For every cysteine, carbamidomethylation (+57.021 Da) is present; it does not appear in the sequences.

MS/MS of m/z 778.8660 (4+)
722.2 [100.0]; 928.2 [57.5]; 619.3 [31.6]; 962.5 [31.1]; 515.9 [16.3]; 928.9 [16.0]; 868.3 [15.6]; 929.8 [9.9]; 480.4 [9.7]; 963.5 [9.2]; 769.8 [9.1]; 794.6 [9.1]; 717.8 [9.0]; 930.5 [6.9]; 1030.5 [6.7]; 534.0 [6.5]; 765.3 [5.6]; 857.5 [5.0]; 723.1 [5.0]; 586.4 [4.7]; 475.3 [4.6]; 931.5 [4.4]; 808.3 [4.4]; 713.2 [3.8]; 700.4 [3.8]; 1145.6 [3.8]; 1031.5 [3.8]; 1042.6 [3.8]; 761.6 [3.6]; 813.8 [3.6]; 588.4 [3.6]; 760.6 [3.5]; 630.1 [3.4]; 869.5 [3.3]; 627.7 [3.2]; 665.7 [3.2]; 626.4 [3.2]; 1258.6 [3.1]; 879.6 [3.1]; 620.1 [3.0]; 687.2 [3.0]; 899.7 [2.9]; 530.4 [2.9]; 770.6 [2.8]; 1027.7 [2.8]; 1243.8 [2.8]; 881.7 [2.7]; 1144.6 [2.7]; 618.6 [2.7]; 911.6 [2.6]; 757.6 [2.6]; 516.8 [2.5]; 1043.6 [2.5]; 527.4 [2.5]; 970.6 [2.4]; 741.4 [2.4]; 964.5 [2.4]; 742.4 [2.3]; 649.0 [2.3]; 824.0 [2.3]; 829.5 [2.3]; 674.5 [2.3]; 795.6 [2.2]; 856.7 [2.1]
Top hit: DLPGQYQEQQAPGIYENDPSHRDDIAR (firm, 99%)
Modified residues: none; Monoisotopic mass: 3111.4282 Da; Bonds covered: 6 of 26; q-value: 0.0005; Protein match: LIM domain and actin-binding protein 1 (CGI_10012729, K1QT91); Protein's organism: Magallana gigas; Observed mass: 3111.435 Da; Residues whose order the peaks leave open: D1-L2, P3-Q5, Y6-Q9, Q10-A11, G13-I14, Y15-R27
Fragment assignments:
722.2: y19-H2O(3+)
928.2: y16(2+)
619.3: y16(3+)
962.5: y25(3+)
868.3: y22(3+)
794.6: y13(2+)
1258.6: b11
879.6: y15(2+)
1027.7: y18(2+)

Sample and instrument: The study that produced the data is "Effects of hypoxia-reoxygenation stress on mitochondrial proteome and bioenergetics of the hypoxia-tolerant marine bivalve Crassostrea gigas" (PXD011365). Sample organism: Magallana gigas. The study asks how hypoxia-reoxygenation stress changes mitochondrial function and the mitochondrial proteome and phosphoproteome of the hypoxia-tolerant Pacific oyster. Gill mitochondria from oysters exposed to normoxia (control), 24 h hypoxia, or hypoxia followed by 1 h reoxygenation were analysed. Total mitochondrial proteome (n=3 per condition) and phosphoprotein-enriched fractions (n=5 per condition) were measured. The sample: material: gill mitochondria; extract: phosphoprotein-enriched mitochondrial proteins. Enzymatic digestion was performed using trypsin. MS2 resolution: low (0.5 m/z tolerance).